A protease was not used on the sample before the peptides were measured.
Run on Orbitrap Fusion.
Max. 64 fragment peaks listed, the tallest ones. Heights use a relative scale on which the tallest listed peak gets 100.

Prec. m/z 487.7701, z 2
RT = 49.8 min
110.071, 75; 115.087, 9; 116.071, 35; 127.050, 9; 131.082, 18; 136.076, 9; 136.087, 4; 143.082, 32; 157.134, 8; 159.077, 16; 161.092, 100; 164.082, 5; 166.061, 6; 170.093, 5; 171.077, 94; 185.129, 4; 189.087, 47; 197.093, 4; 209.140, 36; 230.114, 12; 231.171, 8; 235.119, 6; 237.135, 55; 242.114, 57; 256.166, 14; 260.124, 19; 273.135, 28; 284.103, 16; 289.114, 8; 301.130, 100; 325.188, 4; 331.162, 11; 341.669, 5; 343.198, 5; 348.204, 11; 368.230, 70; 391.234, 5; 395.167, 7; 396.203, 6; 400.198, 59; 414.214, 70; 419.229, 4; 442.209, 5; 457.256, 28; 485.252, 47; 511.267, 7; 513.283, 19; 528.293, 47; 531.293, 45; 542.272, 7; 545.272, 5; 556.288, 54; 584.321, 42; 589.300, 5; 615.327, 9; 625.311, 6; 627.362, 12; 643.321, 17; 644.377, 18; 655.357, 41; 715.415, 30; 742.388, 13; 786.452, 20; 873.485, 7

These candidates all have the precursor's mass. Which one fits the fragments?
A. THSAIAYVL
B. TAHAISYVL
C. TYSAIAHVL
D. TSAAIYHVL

Which one? D, TSAAIYHVL.

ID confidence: almost certain
Fragment matches: 231.171: y(2) +VL, 368.230: y(3) +H, 531.293: y(4) +Y, 644.377: y(5) +I, 715.415: y(6) +A, 786.452: y(7) +A, 873.485: y(8) +S, 189.087: b(2) +TS, 260.124: b(3) +A, 331.162: b(4) +A, 513.283: y(4)-H2O, 171.077: b(2)-H2O, 242.114: b(3)-H2O, 589.300: b(6)-H2O, 161.092: a(2), 230.114: internal SAA, 256.166: internal AAI, 343.198: internal SAAI, 400.198: internal YHV, 414.214: internal IYH, 419.229: internal AAIY, 485.252: internal AIYH, 110.071: H immonium, 136.076: Y immonium